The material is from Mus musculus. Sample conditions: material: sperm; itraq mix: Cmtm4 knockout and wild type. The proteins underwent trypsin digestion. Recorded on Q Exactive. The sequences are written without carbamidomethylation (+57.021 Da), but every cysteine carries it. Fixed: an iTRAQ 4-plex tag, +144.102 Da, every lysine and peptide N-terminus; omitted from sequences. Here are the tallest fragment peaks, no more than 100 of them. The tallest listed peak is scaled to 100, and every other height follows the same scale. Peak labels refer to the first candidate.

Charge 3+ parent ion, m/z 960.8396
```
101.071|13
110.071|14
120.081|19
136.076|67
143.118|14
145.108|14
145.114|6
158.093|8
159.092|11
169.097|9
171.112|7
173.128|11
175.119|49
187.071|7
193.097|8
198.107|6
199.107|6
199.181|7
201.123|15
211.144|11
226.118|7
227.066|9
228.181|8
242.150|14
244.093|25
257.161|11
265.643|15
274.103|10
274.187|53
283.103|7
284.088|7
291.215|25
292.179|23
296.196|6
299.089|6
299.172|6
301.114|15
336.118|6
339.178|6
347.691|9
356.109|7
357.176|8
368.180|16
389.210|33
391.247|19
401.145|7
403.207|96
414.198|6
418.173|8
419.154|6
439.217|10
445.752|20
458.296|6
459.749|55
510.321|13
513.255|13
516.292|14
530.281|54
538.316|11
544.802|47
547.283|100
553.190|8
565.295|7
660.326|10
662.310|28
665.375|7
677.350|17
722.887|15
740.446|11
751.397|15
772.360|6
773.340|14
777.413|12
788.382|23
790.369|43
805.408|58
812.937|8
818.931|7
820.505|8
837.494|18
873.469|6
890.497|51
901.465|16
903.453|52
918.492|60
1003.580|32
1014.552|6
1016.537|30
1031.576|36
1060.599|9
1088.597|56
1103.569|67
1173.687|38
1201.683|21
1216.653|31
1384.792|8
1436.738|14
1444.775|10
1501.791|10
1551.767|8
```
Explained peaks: 175.119 (y1 +R), 274.187 (y2 +V), 547.283 (y5 +SGE), 662.310 (y6 +D), 790.369 (y7 +Q), 903.453 (y8 +L), 1016.537 (y9 +L), 1103.569 (y10 +S), 1216.653 (y11 +L), 1436.738 (y13 +GY), 1551.767 (y14 +D), 530.281 (b3 +RND), 265.643 (b3++), 677.350 (b4 +F), 339.178 (b4++), 805.408 (b5 +Q), 403.207 (b5++), 918.492 (b6 +L), 459.749 (b6++), 1031.576 (b7 +I), 516.292 (b7++), 1088.597 (b8 +G), 544.802 (b8++), 1201.683 (b9 +I), 665.375 (b10++ +Q), 1444.775 (b11 +D), 722.887 (b11++), 1501.791 (b12 +G), 751.397 (b12++), 158.093 (y1-NH3), 257.161 (y2-NH3), 772.360 (y7-H2O), 773.340 (y7-NH3), 513.255 (b3-NH3), 660.326 (b4-NH3), 788.382 (b5-NH3), 901.465 (b6-NH3), 1014.552 (b7-NH3), 777.413 (a5), 890.497 (a6), 1003.580 (a7), 1060.599 (a8), 1173.687 (a9), 143.118 (int IG-CO), 171.112 (int IG), 173.128 (int LS-CO), 187.071 (int GE), 201.123 (int LS), 242.150 (int QL), 244.093 (int QD), 274.103 (int SGE), 299.172 (int GIQ), 301.114 (int QDG), 336.118 (int DGY), 357.176 (int IQD), 414.198 (int GIQD), 101.071 (Imm-Q), 120.081 (Imm-F), 136.076 (Imm-Y), 145.108 (intact tag)
Top candidate: RNDFQLIGIQDGYLSLLQDSGEVR
Match confidence: 0.99
PTMs: only the fixed ones; Precursor mass error: +2.4 ppm; Matched intensity: 79%; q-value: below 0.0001; Protein match: Eukaryotic translation initiation factor 5A-1 (Eif5a, P63242); Protein's organism: Mus musculus; Measured neutral mass: 2879.497 Da; Stretches of unproven order: R1-D3, S20-E22